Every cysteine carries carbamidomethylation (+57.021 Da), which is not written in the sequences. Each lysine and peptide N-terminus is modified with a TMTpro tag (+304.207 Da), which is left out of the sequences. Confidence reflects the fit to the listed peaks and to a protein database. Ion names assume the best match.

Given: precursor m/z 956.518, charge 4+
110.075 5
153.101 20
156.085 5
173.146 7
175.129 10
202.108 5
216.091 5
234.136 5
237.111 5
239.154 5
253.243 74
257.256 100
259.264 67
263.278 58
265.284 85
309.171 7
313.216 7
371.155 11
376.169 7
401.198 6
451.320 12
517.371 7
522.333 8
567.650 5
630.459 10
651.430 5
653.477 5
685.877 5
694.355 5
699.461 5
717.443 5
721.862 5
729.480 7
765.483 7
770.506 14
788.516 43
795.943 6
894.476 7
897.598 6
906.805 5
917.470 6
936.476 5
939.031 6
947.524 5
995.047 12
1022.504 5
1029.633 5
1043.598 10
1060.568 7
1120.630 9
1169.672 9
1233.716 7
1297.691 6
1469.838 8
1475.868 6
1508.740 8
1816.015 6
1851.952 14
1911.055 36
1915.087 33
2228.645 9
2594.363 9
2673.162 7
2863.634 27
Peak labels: b5 = 788.516, b5-H2O = 770.506, y12++ = 995.047, y1 = 451.320, b3 = 630.459, y17 = 2594.363, b2 = 517.371, y13++ = 1060.568, y4 = 765.483, y7 = 1475.868, y8++ = 795.943, y17++ = 1297.691, y3 = 651.430, b4-H2O = 699.461
Candidate: VIISAPSADAPMFVMGVNQDKYDNSLK - fairly high, 90%
Chemical formula: C152[13C]21H279N35[15N]6O50S2
Monoisotopic mass: 3822.0518 Da
Explained intensity: 16%
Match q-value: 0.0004
Precursor neutral mass: 3822.043 Da
Order taken from the database: V1-I2, S4-A5, P6-A10, P11-V14, G16-Q19, K21-D23, S25-L26

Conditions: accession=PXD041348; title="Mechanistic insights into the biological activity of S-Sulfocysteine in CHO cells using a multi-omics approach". Species of origin: Cricetulus griseus. Experimental condition: run type: fraction series; strain: CHO-K1 GS; material: cells; extract: tryptic peptides, high pH reversed-phase fraction; fraction: fraction 4. The protease here was trypsin. Instrument | timsTOF Pro.